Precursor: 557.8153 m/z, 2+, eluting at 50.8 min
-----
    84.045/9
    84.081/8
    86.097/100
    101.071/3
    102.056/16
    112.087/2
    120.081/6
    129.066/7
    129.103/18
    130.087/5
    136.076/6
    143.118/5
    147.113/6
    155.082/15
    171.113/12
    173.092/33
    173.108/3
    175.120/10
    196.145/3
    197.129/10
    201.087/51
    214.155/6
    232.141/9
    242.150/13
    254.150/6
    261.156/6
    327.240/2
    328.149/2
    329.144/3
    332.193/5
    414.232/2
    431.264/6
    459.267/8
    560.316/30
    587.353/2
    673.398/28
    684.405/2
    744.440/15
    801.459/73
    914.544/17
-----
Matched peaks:
84.045,imm. E-H2O
86.097,imm. L/I
101.071,internal GA-CO
102.056,imm. E
112.087,imm. R-NH3
129.066,internal GA
143.118,internal IG-CO
171.113,internal IG
173.092,a2+
175.120,y1+
201.087,b2+
232.141,y2+
242.150,internal IGA
459.267,y4+
560.316,y5+
673.398,y6+
744.440,y7+
801.459,y8+
914.544,y9+
Hits:
- AEIGALTNLGR (99%)
Monoisotopic mass: 1113.6142 Da | Precursor error: +1.6 ppm | Bond coverage: 8 of 10 | Residues the ladder does not order: A1-E2, N8-L9

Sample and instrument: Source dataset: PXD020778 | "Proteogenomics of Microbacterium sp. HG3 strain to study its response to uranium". Origin (species): Microbacterium sp. The sample: strain: HG3. Enzymatic digestion was performed using trypsin. Data were collected on Q Exactive HF.